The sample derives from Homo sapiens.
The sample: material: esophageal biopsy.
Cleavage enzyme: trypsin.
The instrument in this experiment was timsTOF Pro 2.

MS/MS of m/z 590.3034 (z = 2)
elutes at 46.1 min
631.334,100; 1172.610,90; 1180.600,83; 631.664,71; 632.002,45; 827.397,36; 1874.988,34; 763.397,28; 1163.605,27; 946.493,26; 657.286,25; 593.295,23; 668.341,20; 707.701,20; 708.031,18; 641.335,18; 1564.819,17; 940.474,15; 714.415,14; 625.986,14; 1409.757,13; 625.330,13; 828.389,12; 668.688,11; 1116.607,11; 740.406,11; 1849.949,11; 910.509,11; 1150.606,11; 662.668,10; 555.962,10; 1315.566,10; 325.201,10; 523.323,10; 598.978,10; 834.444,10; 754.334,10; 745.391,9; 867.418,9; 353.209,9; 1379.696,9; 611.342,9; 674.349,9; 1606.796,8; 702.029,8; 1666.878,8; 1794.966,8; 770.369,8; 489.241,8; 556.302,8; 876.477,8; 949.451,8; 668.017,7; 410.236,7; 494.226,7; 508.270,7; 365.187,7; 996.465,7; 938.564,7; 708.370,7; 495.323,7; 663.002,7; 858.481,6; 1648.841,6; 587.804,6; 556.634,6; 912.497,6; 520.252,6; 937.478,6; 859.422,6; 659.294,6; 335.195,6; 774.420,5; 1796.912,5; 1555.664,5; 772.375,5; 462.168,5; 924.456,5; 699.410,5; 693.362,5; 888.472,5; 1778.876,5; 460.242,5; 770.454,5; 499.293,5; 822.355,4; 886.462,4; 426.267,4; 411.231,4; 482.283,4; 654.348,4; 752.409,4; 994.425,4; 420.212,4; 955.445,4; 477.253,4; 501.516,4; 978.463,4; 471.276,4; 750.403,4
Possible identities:
  (-17.03)-QKLGIYEAM(+15.99)K (confidence 90%)
Mods: cyclisation to pyroglutamate on the N-terminus and oxidation on M9
Formula: C53H86N12O16S
Calculated mass: 1178.6005 Da
Mass error: -7.0 ppm
Cleavages seen: 7 of 9
Organism: Homo sapiens
Observed mass: 1178.592 Da
Matched peaks:
ion	m/z
y3	365.19
b4	410.24
y4	494.23
a5	495.32
b5	523.32
y5	657.29
y7-CH4SO	763.40
y6	770.37
y7	827.40
y8-CH4SO	876.48
b8	886.46
y8	940.47